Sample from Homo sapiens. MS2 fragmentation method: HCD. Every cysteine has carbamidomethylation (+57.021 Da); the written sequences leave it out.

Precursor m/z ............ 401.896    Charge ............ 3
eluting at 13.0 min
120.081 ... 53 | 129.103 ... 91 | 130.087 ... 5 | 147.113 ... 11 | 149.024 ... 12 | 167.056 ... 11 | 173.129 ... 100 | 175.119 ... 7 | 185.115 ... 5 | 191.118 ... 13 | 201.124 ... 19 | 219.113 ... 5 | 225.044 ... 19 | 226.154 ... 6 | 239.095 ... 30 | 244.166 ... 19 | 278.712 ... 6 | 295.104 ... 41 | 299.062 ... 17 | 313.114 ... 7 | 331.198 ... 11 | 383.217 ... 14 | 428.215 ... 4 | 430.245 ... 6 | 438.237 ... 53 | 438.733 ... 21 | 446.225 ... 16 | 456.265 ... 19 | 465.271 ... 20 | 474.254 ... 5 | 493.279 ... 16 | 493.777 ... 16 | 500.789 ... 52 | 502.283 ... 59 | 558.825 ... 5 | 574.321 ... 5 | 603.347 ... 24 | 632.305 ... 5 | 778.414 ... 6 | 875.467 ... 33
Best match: SLKPGFKDSPK [99%]
Mods: none; Theoretical neutral mass: 1202.6659 Da; Backbone bonds with an ion: 9 of 10; Measured neutral mass: 1202.666 Da; Order taken from the database: G5-F6
Annotated peaks: 120.081: F immonium | 129.103: y1-H2O | 130.087: y1-NH3 | 147.113: y1 | 173.129: a2 | 201.124: b2 | 226.154: y2-H2O | 244.166: y2 | 331.198: y3 | 428.215: y4-H2O | 430.245: int KPGF | 438.237: y8 2+ | 446.225: y4 | 493.279: y9-H2O 2+ | 493.777: y9-H2O 2+ M+1 | 502.283: y9 2+ | 558.825: y10 2+ | 574.321: y5 | 632.305: int PGFKDS | 778.414: y7 | 875.467: y8